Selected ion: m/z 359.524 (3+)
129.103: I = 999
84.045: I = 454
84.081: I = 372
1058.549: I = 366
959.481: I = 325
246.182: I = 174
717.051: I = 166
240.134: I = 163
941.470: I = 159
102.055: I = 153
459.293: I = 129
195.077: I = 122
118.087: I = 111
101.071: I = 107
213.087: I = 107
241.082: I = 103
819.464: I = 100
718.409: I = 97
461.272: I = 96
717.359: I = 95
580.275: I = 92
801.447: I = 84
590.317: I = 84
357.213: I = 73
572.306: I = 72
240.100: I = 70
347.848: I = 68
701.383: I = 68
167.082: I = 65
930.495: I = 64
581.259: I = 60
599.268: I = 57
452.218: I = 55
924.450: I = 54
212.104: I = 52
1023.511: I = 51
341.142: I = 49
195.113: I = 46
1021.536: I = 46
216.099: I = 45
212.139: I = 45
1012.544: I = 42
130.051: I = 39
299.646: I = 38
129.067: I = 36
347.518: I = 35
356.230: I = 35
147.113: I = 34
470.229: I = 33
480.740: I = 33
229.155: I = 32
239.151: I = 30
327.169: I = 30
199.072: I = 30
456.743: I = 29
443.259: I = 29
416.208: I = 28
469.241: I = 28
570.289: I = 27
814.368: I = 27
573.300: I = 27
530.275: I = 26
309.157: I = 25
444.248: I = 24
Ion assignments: y_1 +V (118.087), y_2 +K (246.182), y_4 +SQ (461.272), y_5 +E (590.317), y_6 +K (718.409), y_7 +T (819.464), b_8 (959.481), y_2-NH3 (229.155), y_3-H2O (356.230), y_3-NH3 (357.213), y_4-H2O (443.259), y_4-NH3 (444.248), y_5-H2O (572.306), y_6-NH3 (701.383), y_7-H2O (801.447), y_8-H2O (930.495), b_2-H2O (240.100), b_2-NH3 (241.082), b_3-H2O (341.142), b_4-H2O (469.241), b_4-NH3 (470.229), b_5-NH3 (599.268), b_5-H2O²⁺ (299.646), b_7-NH3 (814.368), b_8-H2O (941.470), a_1 (101.071), Imm-E-H2O (84.045), Imm-K-NH3 (84.081), Imm-E (102.055)
Assignment: QETKESQKV
P(correct): 99%
Not ruled out: n/a
Molecular formula: C44H77N13O18
Calculated mass: 1075.5510 Da
Protein: DNA replication licensing factor MCM3 (MCM3, P25205)
Location: 729-737

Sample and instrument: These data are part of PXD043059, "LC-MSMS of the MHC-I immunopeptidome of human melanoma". The specimen is from Homo sapiens. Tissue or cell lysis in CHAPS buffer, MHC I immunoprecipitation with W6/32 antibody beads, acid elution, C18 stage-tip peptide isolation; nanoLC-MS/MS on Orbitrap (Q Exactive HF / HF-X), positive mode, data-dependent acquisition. A protease was not used on the sample before the peptides were measured.